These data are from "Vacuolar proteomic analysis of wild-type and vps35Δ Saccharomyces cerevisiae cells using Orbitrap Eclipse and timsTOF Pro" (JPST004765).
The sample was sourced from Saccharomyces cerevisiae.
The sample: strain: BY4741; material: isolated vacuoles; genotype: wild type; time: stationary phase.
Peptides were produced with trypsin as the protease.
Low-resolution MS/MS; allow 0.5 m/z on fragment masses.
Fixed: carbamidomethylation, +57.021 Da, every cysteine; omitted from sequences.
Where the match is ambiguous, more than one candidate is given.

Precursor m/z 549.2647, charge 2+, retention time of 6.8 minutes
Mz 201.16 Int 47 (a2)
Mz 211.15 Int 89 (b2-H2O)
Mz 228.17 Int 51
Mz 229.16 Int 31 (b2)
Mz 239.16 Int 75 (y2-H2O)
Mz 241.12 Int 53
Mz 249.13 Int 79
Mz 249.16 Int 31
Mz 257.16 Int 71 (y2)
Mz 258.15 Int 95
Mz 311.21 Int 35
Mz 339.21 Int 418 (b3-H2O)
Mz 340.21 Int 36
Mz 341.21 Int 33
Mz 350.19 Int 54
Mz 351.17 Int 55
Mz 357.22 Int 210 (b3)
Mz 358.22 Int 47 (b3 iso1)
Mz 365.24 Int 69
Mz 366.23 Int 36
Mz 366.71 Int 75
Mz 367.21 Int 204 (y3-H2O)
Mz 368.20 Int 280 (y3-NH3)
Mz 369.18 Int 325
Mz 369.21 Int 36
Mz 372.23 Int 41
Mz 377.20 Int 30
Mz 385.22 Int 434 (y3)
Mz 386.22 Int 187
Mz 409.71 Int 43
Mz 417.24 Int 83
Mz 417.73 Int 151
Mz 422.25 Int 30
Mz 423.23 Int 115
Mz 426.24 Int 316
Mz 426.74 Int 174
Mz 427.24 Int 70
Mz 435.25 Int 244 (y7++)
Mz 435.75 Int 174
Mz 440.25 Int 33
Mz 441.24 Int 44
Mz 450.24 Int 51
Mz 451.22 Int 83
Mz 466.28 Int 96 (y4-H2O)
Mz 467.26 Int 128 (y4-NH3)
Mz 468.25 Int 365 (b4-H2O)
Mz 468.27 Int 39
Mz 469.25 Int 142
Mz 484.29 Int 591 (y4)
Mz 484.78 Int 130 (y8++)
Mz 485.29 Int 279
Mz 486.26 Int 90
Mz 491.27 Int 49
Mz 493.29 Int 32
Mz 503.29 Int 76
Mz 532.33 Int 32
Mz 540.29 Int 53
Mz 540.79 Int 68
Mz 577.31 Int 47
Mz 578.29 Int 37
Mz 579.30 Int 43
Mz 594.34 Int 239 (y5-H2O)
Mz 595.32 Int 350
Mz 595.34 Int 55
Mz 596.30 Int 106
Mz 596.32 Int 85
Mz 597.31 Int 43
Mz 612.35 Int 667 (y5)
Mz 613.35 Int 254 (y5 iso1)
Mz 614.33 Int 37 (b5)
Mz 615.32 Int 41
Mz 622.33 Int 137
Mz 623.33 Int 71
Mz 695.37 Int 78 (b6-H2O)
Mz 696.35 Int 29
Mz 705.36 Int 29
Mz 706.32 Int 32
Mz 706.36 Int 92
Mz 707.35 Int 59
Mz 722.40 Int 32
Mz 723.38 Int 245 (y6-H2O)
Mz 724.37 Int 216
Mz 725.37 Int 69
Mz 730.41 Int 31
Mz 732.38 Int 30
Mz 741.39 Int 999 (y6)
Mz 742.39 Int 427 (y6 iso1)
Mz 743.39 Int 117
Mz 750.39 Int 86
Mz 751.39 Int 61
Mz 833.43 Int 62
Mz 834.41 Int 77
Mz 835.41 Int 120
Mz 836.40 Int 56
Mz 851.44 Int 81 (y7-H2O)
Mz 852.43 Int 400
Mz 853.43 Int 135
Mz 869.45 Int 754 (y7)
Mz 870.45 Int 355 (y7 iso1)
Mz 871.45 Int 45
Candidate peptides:
- EVQEQVQHT (confidence 0.99)
Calculated monoisotopic mass: 1096.5149 Da
Precursor mass error: -0.0 ppm
Share of listed intensity explained: 54%
Bond coverage: 7 of 8
From protein: Vacuolar transporter chaperone complex subunit 4 (VTC4, P47075)
Position in protein: 76-84
Protein's organism: Saccharomyces cerevisiae
Precursor neutral mass: 1096.515 Da